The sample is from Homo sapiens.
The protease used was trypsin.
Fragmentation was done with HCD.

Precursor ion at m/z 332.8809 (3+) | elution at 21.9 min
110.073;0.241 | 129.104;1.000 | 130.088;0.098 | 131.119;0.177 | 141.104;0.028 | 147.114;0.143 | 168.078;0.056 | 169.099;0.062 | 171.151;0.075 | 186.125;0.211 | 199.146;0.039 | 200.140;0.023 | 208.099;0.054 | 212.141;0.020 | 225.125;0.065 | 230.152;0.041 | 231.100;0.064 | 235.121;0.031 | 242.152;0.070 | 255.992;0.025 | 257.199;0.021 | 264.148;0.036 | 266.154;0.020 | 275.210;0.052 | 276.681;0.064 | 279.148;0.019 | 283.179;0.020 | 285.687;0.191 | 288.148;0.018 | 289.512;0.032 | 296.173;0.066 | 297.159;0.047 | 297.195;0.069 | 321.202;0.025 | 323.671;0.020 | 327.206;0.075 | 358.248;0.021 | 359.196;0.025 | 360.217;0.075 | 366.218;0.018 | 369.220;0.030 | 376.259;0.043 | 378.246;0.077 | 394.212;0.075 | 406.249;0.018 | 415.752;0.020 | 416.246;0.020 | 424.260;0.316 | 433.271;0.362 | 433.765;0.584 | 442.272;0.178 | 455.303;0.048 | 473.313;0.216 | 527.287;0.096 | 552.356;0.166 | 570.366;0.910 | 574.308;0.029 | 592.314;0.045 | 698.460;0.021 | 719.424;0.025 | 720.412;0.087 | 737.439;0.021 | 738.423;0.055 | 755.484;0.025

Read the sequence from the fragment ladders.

Taking the precursor at m/z 332.8809 with its charge of 3+, we get a neutral mass of 995.621 Da.

y series read C-terminus first; origin at water plus a proton (19.018):
y1 147.114: +128.096 = K
y2 275.210: +128.096 = K
y3 376.259: +101.049 = T
y4 473.313: +97.054 = P
y5 570.366: +97.053 = P
y6 698.460: +128.094 = K
y7 755.484: +57.024 = G
From the last y ion to the intact peptide (MH+): 241.14 = perhaps L/I + Q (order unknown)

Result: <241.14>GKPPTKK, incomplete where a mass is shown.

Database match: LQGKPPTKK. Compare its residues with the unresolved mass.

241.14: LQ, 241.143 by calculation
Total: 995.613 Da calculated, 995.621 Da from the precursor.

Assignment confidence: very strong, 99%
Identified fragments: 129.104 (y1-H2O), 130.088 (y1-NH3), 147.114 (y1), 186.125 (GK internal), 212.141 (TK-H2O internal), 225.125 (b2-NH3), 230.152 (TK internal), 242.152 (b2), 257.199 (y2-H2O), 275.210 (y2), 276.681 (y5-H2O(2+)), 283.179 (GKP internal), 285.687 (y5(2+)), 327.206 (p-NH3(3+)), 358.248 (y3-H2O), 376.259 (y3), 378.246 (y7(2+)), 424.260 (KPPT internal), 433.271 (y8-H2O(2+)), 433.765 (y8-NH3(2+)), 442.272 (y8(2+)), 455.303 (y4-H2O), 473.313 (y4), 552.356 (y5-H2O), 570.366 (y5), 698.460 (y6), 755.484 (y7)